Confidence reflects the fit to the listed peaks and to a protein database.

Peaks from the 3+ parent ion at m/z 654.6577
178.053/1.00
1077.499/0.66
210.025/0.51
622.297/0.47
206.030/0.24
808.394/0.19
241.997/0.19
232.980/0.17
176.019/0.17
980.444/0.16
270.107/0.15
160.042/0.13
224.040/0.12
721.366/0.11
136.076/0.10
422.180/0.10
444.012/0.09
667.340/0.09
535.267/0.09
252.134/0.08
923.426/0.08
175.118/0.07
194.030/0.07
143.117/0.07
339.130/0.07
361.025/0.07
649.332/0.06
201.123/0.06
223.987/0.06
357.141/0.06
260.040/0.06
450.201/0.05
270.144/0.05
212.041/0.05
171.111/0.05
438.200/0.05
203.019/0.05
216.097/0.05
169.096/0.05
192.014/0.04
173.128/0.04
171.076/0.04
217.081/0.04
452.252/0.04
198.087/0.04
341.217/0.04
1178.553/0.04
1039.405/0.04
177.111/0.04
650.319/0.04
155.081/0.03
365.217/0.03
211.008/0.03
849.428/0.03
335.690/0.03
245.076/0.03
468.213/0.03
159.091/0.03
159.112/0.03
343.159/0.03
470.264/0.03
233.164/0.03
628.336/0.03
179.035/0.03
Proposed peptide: QSPATLSVTPGDSVSLSC(+57.02)R, probability 99%
Modified residues: carbamidomethylation on C18 | Monoisotopic mass: 1960.9524 Da | Precursor error: -0.6 ppm | Explained intensity: 37% | Backbone bonds with an ion: 11 of 18 | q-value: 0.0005 | Neutral mass: 1960.951 Da | Peptide ends: one end was not made by the enzyme
Identified fragments: y10 (1077.499) | y5 (622.297) | y7 (808.394) | y9 (980.444) | int. PGD (270.107) | y6 (721.366) | y3 (422.180) | b7-H2O (667.340) | y4 (535.267) | int. PAT-H2O (252.134) | y8 (923.426) | y1 (175.118) | int. PGDS (357.141) | int. PAT (270.144) | b2 (216.097) | b2-H2O (198.087) | y11 (1178.553) | b5-NH3 (468.213) | int. PATLS (470.264)

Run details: Source organism: Mus musculus. Experimental condition: strain: C57BL/6J; material: testis; time: 8 weeks of age; extract: calmodulin immunoprecipitation eluate. For digestion, trypsin was used. These spectra were measured on Q Exactive HF. The peak lists were processed by MaxQuant, which moves fragments of known charge to their 1+ m/z.